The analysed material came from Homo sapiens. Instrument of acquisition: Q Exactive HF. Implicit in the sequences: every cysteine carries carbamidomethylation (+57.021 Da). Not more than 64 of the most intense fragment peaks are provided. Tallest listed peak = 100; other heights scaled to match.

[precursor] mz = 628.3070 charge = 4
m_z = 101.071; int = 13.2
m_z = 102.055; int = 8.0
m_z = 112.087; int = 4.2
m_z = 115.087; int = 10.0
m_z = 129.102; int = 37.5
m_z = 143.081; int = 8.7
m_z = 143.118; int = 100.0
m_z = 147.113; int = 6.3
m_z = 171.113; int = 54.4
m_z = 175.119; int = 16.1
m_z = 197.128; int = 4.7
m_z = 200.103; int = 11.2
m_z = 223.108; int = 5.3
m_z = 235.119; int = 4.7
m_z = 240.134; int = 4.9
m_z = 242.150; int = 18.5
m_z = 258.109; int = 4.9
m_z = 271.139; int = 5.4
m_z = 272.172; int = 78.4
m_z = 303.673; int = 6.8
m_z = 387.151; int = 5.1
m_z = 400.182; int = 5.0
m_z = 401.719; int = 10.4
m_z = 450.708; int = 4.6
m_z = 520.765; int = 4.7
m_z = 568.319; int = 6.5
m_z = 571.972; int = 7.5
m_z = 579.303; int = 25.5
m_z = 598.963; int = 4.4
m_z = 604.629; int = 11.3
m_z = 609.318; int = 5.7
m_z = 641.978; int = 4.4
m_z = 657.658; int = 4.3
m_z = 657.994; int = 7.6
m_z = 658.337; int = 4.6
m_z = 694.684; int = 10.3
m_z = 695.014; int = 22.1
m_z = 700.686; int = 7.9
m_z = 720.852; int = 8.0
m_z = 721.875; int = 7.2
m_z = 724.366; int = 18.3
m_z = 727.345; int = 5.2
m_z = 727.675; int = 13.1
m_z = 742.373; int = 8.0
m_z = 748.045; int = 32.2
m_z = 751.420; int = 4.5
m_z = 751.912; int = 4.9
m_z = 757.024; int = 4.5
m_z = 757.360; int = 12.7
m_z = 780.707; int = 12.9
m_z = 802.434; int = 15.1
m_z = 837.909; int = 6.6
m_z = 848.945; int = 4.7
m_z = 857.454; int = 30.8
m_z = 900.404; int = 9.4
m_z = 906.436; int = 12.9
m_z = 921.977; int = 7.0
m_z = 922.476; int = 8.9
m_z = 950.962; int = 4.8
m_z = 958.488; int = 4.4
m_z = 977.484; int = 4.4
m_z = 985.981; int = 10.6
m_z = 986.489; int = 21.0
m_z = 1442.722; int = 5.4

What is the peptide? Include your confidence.
AVAAQEEPDKEGKEKPHAGVS[+79.9663]PR 0.99

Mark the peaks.
immonium Q 101.071
immonium E 102.055
immonium R-NH3 112.087
int(AA-CO) 115.087
int(AA) 143.081
a2 143.118
b2 171.113
y1 175.119
int(AQ) 200.103
int(PH) 235.119
b3 242.150
int(QE) 258.109
int(AAQ) 271.139
y2 272.172
int(QEE) 387.151
int(AAQE) 400.182
y8-H3PO4^2 401.719
y8^2 450.708
y6-H3PO4 568.319
y16^3 604.629
b19^3 658.337
y13-H2O^2 727.345
y14-H3PO4^2 751.420
y14-H3PO4^2 M+1 751.912
y20^3 757.024
y21^3 780.707
y8-H3PO4 802.434
y16-H3PO4^2 857.454
y8 900.404
y16^2 906.436
y17-H3PO4^2 921.977
y17-H3PO4^2 M+1 922.476
b18^2 958.488
y18-H3PO4^2 986.489

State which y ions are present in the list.
y1, y2, y8, y16, y20 and y21.